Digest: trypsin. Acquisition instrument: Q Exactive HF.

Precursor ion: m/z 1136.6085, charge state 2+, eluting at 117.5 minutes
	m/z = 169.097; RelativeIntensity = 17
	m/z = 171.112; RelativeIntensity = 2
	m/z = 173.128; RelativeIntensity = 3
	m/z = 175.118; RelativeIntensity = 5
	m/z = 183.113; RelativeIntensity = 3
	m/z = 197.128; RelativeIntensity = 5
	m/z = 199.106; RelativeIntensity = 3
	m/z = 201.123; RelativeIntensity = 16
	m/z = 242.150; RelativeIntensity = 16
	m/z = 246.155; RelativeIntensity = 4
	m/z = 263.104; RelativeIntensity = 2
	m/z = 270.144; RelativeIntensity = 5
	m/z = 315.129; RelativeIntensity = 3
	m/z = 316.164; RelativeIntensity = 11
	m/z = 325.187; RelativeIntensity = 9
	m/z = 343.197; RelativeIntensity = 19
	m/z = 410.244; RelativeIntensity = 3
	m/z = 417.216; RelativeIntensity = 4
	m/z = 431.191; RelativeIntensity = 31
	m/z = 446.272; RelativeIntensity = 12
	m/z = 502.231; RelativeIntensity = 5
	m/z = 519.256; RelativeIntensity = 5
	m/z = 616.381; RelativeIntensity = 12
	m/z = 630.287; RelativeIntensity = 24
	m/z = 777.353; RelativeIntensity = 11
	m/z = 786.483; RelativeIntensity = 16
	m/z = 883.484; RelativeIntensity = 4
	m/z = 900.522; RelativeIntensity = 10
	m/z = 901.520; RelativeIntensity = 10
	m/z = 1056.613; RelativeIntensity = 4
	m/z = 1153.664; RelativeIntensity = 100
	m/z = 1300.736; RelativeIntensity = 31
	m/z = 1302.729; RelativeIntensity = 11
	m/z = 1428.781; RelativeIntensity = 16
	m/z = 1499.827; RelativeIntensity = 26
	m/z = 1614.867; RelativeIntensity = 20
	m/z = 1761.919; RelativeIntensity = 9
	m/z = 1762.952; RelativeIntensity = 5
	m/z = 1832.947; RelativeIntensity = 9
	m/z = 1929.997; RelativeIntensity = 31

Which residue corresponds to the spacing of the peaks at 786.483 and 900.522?
A gap of 114.039 fits asparagine (N), residue mass 114.043.

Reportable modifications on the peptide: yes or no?
Negative.

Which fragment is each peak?
175.118 [y1 +R], 246.155 [y2 +A], 446.272 [y4 +SI], 616.381 [y6 +GI], 786.483 [y8 +GL], 900.522 [y9 +N], 1056.613 [y11 +GV], 1153.664 [y12 +P], 1300.736 [y13 +F], 1428.781 [y14 +Q], 1499.827 [y15 +A], 1614.867 [y16 +D], 1761.919 [y17 +F], 1832.947 [y18 +A], 1929.997 [y19 +P], 242.150 [b3 +AAV], 343.197 [b4 +T], 883.484 [y9-NH3], 325.187 [b4-H2O], 169.097 [internal-PA], 171.112 [internal-AV], 173.128 [internal-VT-CO], 183.113 [internal-VT-H2O], 199.106 [internal-TP], 201.123 [internal-VT], 263.104 [internal-FD], 270.144 [internal-TPA], 315.129 [internal-DAQ], 316.164 [internal-PAF], 431.191 [internal-PAFD], 502.231 [internal-PAFDA], 630.287 [internal-PAFDAQ], 901.520 [y9 isotope]

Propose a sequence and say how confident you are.
AAVTPAFDAQFPGVNGLGISIAR (prob. 0.99)

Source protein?
Germin-like protein (GER10, C7S8C4), residues 71 to 93.

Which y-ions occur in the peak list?
y1, y2, y4, y6, y8, y9, y11, y12, y13, y14, y15, y16, y17, y18 and y19.

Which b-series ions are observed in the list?
b3 and b4.

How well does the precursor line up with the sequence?
m/z (calc) = 1136.6079; error = +0.6 ppm.